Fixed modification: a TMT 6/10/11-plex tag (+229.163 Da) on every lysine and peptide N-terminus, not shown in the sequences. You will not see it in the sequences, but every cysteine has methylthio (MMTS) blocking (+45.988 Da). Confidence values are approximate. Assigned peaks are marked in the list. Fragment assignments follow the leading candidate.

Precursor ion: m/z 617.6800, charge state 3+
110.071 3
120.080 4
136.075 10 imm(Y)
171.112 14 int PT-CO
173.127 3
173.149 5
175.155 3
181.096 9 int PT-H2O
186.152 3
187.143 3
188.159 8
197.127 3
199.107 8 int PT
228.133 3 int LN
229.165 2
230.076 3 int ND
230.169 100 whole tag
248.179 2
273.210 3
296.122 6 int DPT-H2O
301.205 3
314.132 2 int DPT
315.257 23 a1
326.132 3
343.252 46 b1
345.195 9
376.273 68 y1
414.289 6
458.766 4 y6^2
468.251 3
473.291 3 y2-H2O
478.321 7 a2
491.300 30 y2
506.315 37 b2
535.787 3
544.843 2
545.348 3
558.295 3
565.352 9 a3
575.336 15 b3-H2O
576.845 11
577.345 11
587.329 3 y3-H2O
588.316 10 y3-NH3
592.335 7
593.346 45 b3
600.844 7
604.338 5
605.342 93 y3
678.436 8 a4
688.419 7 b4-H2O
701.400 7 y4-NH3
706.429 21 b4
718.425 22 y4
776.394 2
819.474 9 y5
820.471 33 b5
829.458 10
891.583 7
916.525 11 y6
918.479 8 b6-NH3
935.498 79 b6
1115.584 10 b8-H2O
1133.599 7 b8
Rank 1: LYSLNDPTLNDK - 99%
Chemical formula: C77[13C]8H137N17[15N]2O26
Calculated mass: 1850.0191 Da
Error: -0.5 ppm
Intensity explained: 85%
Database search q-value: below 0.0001
Precursor neutral mass: 1850.018 Da

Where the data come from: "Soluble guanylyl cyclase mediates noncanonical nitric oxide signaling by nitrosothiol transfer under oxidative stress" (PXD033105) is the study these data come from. The study's record names Mus musculus and Rattus norvegicus. Digestion was done with trypsin. The instrument was Q Exactive HF.